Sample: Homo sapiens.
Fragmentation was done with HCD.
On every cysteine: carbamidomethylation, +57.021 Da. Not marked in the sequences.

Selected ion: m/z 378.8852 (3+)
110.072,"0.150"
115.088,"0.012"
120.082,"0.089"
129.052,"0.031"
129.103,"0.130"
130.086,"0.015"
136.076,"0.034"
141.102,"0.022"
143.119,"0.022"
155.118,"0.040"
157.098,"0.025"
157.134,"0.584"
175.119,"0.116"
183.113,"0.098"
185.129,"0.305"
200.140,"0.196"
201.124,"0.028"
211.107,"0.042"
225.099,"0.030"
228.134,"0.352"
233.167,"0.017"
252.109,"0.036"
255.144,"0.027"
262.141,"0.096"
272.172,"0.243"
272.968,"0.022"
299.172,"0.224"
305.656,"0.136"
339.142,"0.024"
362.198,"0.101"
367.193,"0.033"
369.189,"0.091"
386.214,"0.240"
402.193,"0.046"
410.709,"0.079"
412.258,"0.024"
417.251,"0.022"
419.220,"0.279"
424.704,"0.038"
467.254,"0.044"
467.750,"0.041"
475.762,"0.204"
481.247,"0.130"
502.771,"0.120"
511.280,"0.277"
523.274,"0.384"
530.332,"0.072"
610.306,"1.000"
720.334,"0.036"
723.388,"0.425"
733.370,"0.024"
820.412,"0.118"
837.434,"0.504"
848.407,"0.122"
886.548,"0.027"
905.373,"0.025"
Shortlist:
* IALNLSHNPR, probability 0.99
Chemical formula: C49H83N17O14
Calculated mass: 1133.6305 Da
Bond coverage: 9 of 9
Protein's organism: Homo sapiens
Measured neutral mass: 1133.634 Da
Marked peaks: 610.306 y5, 157.134 a2, 837.434 y7, 723.388 y6, 523.274 y4, 228.134 LN internal, 185.129 b2, 419.220 y7(2+), 511.280 y9(2+), 272.172 y2, 386.214 y3, 299.172 ALN internal, 475.762 y8(2+), 200.140 LN-CO internal, 110.072 immonium H, 305.656 y5(2+), 502.771 y9-NH3(2+), 820.412 y7-NH3, 175.119 y1, 362.198 y6(2+), 183.113 LS-H2O internal, 262.141 y4(2+), 369.189 y3-NH3, 410.709 y7-NH3(2+), 467.254 y8-NH3(2+), 252.109 HN internal, 225.099 SH internal, 201.124 LS internal, 255.144 y2-NH3, 339.142 SHN internal, 412.258 b4